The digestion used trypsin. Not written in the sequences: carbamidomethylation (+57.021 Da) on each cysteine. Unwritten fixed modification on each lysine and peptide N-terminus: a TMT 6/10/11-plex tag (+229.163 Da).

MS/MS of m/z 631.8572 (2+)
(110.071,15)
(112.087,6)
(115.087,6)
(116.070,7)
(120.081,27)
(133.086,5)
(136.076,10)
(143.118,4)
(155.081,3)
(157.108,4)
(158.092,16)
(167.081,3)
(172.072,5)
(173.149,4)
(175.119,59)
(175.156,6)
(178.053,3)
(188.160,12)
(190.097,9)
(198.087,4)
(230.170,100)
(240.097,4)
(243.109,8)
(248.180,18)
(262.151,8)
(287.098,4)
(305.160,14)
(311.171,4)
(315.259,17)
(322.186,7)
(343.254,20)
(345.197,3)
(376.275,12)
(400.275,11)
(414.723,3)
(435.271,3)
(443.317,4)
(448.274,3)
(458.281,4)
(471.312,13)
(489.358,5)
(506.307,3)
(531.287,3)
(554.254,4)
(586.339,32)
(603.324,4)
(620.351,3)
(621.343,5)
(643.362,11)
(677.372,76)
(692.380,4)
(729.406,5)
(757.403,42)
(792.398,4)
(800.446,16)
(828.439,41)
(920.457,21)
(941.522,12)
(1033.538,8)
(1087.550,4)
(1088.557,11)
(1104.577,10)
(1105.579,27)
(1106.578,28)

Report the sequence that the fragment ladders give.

The precursor at m/z 631.8572 with charge 2+ has a neutral mass of 1261.700 Da.

Series: y; read from: C-terminus; start: water plus a proton (19.018):
y1 175.119: +156.101 = R
y2 322.186: +147.067 = F
y3 435.271: +113.085 = L/I
y4 506.307: +71.036 = A
y5 620.351: +114.044 = N
y6 677.372: +57.021 = G
y7 792.398: +115.026 = D
y ion 920.457: +128.059 = possibly Q, or A + G
Remainder from the last y ion to MH+: 342.25 = L/I with the terminal +229.16

b ladder, read from the N-terminal end, beginning with a proton (1.007):
b1 343.254: +342.247 = L/I with the terminal +229.16
b2 400.275: +57.021 = G
b3 471.312: +71.037 = A
b4 586.339: +115.027 = D
b5 643.362: +57.023 = G
b6 757.403: +114.041 = N
b7 828.439: +71.036 = A
b8 941.522: +113.083 = L/I
Spacing between the final b ion and MH+ minus water: 303.17 = possibly F + R

The spectrum is assigned to LGADGNALFR, calculated mass 1261.698 Da. Note that the steps do not separate L from I.

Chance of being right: 99%
Fragment ions: {"immonium R-NH3": 112.087, "immonium F": 120.081, "y1-H2O": 157.108, "y1-NH3": 158.092, "internal GN": 172.072, "y1": 175.119, "intact tag": 230.170, "internal GNA": 243.109, "internal DGN": 287.098, "y2-NH3": 305.160, "a1": 315.259, "y2": 322.186, "b1": 343.254, "b2": 400.275, "y3": 435.271, "a3": 443.317, "b3": 471.312, "y4": 506.307, "b4": 586.339, "y5-NH3": 603.324, "y5": 620.351, "b5": 643.362, "y6": 677.372, "a6": 729.406, "b6": 757.403, "y7": 792.398, "a7": 800.446, "b7": 828.439, "y9": 920.457, "b8": 941.522}